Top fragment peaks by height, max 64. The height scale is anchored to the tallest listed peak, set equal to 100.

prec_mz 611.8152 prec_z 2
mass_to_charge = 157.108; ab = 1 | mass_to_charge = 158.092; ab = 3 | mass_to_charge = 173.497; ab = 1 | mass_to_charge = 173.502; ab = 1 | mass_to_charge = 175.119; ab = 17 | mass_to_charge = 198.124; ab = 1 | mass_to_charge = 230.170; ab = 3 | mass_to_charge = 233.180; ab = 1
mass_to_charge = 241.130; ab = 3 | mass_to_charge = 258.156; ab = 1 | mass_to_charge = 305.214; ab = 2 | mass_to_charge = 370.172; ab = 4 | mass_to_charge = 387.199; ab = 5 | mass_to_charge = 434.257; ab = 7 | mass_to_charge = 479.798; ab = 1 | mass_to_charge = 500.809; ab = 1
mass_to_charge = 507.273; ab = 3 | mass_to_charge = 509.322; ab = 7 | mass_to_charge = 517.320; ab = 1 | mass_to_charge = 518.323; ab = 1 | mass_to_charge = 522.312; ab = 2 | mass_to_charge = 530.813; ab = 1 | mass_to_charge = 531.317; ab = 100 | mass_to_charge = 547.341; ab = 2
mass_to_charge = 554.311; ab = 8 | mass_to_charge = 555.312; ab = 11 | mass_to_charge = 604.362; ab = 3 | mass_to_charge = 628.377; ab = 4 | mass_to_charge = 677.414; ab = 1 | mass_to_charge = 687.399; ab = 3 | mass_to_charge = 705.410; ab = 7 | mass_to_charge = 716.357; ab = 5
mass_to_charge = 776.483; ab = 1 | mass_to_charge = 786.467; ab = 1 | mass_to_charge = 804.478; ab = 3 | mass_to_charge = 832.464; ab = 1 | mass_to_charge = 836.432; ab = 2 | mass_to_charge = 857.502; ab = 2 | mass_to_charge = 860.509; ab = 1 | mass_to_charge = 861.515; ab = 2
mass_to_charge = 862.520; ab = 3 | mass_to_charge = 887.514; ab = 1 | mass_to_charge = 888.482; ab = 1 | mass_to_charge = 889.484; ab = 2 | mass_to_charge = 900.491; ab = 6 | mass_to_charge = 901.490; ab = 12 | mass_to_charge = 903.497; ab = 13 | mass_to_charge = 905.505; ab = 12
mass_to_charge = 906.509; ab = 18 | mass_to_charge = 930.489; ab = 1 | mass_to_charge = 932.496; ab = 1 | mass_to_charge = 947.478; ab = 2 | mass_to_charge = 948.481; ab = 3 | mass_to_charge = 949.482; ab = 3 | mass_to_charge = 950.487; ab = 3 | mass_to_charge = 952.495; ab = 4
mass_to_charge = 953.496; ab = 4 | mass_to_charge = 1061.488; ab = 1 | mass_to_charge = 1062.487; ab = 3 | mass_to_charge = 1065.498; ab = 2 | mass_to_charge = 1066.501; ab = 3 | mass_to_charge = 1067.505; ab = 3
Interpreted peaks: 175.119 = y1 +R, 387.199 = y3 +PD, 716.357 = y6 +ISE, 507.273 = b2 +(tmtpro)-SD, 836.432 = b5 +ISE, 157.108 = y1-H2O, 158.092 = y1-NH3, 370.172 = y3-NH3, 305.214 = cleaved tag
Potential peptides:
1) (tmtpro)-SDISEPDR (prob. 85%)
Mods: a TMTpro tag on the N-terminus
Elemental formula: C44[13C]7H84N12[15N]2O20
Error: -0.3 ppm
Explained intensity: 13%
Bond coverage: 3 of 7
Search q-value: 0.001
From protein: THO complex subunit 2 (Thoc2, A0A0G2K8V3)
Location: 1398-1405
Observed mass: 1221.616 Da

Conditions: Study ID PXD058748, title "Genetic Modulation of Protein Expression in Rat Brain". This sample is of Rattus norvegicus origin. The sample: material: whole brain. Digestion enzyme: trypsin. Instrument and fragmentation method: Orbitrap Fusion, HCD.